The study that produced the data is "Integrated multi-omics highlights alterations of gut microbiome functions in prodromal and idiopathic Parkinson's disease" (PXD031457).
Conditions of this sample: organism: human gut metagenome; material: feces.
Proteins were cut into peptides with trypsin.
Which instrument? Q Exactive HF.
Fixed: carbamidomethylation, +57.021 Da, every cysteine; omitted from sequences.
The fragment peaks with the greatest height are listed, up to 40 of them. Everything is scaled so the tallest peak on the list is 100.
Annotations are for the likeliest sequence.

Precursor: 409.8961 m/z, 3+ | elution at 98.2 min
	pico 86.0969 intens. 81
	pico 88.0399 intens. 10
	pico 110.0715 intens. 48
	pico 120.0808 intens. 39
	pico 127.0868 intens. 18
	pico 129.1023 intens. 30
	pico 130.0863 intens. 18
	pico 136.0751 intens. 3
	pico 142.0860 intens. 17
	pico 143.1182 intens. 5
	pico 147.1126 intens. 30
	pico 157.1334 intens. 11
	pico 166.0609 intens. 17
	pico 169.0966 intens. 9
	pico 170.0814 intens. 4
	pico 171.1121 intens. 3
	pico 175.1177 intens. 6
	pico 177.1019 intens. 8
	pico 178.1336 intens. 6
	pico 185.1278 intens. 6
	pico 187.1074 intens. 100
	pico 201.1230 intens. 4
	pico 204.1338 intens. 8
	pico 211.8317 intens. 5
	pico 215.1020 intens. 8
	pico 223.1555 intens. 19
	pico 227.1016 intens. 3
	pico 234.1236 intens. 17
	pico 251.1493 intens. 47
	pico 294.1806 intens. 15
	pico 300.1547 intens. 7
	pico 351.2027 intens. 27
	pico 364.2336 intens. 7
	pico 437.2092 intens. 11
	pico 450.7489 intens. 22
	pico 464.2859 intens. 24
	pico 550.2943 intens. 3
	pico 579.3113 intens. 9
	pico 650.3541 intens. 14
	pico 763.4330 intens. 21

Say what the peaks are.
86.0969 imm(L/I), 88.0399 a1, 110.0715 imm(H), 120.0808 imm(F), 129.1023 y1-H2O, 130.0863 y1-NH3, 143.1182 internal LG-CO, 147.1126 y1, 157.1334 internal LA-CO, 171.1121 internal LG, 185.1278 internal LA, 187.1074 a2, 215.1020 b2, 223.1555 internal LH-CO, 251.1493 internal LH, 294.1806 y2, 300.1547 internal LAD, 351.2027 y3, 364.2336 internal LHL, 450.7489 y8 2+, 464.2859 y4, 579.3113 y5, 650.3541 y6, 763.4330 y7

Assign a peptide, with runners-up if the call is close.
DVLHLADLGFK (0.99)

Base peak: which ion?
m/z 187.1074 is a2: the first 2 residues (DV), charge 1+, minus CO.

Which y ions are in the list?
y1, y2, y3, y4, y5, y6, y7 and y8.

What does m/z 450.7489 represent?
The peak at m/z 450.7489 is assigned to y8 2+, which represents the last 8 residues (HLADLGFK), charge 2+.